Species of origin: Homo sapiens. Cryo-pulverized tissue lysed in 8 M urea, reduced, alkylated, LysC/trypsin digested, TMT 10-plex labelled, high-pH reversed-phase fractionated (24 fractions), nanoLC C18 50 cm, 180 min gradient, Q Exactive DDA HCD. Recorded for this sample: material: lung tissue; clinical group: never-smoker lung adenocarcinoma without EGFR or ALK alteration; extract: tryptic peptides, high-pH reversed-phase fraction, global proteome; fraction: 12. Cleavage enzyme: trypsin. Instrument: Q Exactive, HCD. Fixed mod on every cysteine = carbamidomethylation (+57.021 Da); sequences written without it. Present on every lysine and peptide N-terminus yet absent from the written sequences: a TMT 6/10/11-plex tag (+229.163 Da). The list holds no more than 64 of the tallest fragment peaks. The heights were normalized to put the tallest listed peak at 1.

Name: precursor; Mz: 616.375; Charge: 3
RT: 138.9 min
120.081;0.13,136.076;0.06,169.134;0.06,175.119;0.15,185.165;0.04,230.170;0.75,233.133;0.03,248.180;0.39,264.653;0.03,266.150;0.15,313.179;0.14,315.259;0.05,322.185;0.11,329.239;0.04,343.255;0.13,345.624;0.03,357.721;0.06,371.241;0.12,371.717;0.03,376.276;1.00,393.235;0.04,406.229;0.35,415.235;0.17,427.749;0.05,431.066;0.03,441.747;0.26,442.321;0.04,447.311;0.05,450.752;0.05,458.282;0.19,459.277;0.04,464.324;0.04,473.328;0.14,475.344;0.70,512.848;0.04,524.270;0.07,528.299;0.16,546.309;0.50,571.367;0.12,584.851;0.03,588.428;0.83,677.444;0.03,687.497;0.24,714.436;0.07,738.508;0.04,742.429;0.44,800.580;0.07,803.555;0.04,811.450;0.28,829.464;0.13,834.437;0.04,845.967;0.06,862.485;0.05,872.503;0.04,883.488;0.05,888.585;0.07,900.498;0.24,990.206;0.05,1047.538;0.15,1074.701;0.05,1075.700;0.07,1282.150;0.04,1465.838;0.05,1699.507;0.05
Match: QTSPVSAM[+15.9949]LVLVK [almost certain]
Modifications: oxidation on M8 | Chemical formula: C77[13C]8H149N17[15N]2O23S | Monoisotopic mass: 1846.1004 Da | Intensity explained: 58% | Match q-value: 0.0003 | From protein: EGF-containing fibulin-like extracellular matrix protein 1 (EFEMP1, Q12805) | Organism: Homo sapiens | Observed mass: 1846.103 Da
Peak assignments:
y1: 376.276
y2: 475.344
y3: 588.428
y4: 687.497
y5: 800.580
b2: 459.277
b3: 546.309
b5: 742.429
b6: 829.464
b7: 900.498
b8: 1047.538
b3-H2O: 528.299
b6-H2O: 811.450
a5: 714.436
a7: 872.503
intact tag: 230.170